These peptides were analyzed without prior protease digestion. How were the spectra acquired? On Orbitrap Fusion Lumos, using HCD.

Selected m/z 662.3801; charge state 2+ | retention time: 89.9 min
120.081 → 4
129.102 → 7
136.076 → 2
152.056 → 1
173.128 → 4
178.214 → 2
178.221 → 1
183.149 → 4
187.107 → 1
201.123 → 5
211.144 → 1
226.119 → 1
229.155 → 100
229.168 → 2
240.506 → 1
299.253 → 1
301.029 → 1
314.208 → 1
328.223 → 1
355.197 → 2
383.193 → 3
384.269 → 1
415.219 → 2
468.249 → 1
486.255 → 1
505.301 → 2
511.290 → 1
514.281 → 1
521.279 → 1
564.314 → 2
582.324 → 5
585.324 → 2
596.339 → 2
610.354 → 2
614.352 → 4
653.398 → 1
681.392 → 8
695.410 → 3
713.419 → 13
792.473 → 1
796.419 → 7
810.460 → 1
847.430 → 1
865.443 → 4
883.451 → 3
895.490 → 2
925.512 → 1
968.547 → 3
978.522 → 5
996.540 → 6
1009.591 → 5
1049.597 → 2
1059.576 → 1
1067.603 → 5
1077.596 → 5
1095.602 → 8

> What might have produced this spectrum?
[Gln->pyro-Glu]-QTGIKAVDSLVPI (99%)

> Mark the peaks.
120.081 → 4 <unassigned>
129.102 → 7 <unassigned>
136.076 → 2 <unassigned>
152.056 → 1 <unassigned>
173.128 → 4 <SL-CO internal>
178.214 → 2 <unassigned>
178.221 → 1 <unassigned>
183.149 → 4 <unassigned>
187.107 → 1 <unassigned>
201.123 → 5 <SL internal>
211.144 → 1 <y(2)-H2O>
226.119 → 1 <unassigned>
229.155 → 100 <y(2)>
229.168 → 2 <unassigned>
240.506 → 1 <unassigned>
299.253 → 1 <unassigned>
301.029 → 1 <unassigned>
314.208 → 1 <unassigned>
328.223 → 1 <y(3)>
355.197 → 2 <a(4)>
383.193 → 3 <b(4)>
384.269 → 1 <unassigned>
415.219 → 2 <VDSL internal>
468.249 → 1 <unassigned>
486.255 → 1 <unassigned>
505.301 → 2 <unassigned>
511.290 → 1 <b(5)>
514.281 → 1 <unassigned>
521.279 → 1 <unassigned>
564.314 → 2 <b(6)-H2O>
582.324 → 5 <b(6)>
585.324 → 2 <unassigned>
596.339 → 2 <unassigned>
610.354 → 2 <unassigned>
614.352 → 4 <unassigned>
653.398 → 1 <a(7)>
681.392 → 8 <b(7)>
695.410 → 3 <unassigned>
713.419 → 13 <unassigned>
792.473 → 1 <unassigned>
796.419 → 7 <b(8)>
810.460 → 1 <unassigned>
847.430 → 1 <unassigned>
865.443 → 4 <b(9)-H2O>
883.451 → 3 <b(9)>
895.490 → 2 <unassigned>
925.512 → 1 <unassigned>
968.547 → 3 <a(10)>
978.522 → 5 <b(10)-H2O>
996.540 → 6 <b(10)>
1009.591 → 5 <unassigned>
1049.597 → 2 <unassigned>
1059.576 → 1 <unassigned>
1067.603 → 5 <a(11)>
1077.596 → 5 <b(11)-H2O>
1095.602 → 8 <b(11)>

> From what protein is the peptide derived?
ATP synthase F(1) complex subunit alpha, mitochondrial (ATP5F1A, P25705), residues 190 to 202.